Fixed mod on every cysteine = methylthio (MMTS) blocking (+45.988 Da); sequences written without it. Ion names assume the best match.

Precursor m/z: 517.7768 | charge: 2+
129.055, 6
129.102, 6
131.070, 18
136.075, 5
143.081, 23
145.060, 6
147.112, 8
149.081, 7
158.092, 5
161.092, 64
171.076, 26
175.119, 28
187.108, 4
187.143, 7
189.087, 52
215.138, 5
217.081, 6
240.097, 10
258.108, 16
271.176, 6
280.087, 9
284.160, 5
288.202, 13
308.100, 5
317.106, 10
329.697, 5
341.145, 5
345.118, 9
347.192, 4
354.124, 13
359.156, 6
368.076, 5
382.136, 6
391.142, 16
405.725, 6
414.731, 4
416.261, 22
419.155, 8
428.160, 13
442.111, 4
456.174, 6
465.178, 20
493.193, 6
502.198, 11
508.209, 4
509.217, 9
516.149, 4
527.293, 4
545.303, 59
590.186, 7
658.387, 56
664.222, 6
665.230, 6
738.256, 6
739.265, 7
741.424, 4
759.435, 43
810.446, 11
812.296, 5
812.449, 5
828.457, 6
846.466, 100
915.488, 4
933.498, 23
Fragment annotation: 158.092: y(1)-NH3, 161.092: a(2), 171.076: b(2)-H2O, 175.119: y(1), 187.143: TL-CO internal, 189.087: b(2), 215.138: TL internal, 258.108: b(3)-H2O, 271.176: y(2)-NH3, 288.202: y(2), 329.697: y(5)^2, 359.156: b(4)-H2O, 414.731: y(7)-H2O^2, 416.261: y(3), 527.293: y(4)-H2O, 545.303: y(4), 658.387: y(5), 741.424: y(6)-H2O, 759.435: y(6), 828.457: y(7)-H2O, 846.466: y(7), 915.488: y(8)-H2O, 933.498: y(8)
ID: TSSTLEQLR [99%]
Calculated mass: 1033.5404 Da | Cleavages seen: 8 of 8 | Neutral mass: 1033.539 Da | Residues whose order the peaks leave open: none

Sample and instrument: Organism: Marchantia polymorpha. Enzyme used for proteolysis: trypsin. Instrument: Orbitrap Exploris 480 (fragmentation by HCD).